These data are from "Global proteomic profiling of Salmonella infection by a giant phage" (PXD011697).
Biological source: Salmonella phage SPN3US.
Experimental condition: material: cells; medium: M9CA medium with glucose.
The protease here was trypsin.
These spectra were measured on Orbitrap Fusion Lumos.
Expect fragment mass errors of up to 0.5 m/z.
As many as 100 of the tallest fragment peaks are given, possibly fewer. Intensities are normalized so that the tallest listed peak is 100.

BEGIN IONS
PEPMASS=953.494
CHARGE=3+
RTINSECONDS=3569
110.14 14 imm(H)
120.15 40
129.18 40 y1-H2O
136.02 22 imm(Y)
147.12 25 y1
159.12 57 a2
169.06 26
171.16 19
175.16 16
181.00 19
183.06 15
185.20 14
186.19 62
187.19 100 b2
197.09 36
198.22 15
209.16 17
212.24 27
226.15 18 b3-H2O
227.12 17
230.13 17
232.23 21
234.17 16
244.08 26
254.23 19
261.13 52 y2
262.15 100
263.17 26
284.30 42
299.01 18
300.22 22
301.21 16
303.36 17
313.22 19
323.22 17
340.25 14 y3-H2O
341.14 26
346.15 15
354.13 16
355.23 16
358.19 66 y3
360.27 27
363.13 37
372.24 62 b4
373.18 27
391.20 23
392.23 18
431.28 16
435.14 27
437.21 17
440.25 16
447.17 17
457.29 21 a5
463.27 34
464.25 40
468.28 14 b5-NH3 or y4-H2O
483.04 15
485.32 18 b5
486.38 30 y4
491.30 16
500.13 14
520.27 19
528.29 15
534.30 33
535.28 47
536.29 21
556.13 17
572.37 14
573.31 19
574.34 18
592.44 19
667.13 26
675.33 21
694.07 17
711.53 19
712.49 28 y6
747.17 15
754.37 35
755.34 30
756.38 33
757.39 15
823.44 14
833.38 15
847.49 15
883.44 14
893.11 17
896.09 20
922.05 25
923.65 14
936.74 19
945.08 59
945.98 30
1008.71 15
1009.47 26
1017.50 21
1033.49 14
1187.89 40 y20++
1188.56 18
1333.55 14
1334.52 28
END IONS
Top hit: SVGQIPVYYSHLNTGRPYNPEKPNK (99%)
Modified residues: none | Formula: C129H196N36O38 | Monoisotopic mass: 2857.4511 Da | Explained intensity: 24% | Cleavages seen: 8 of 24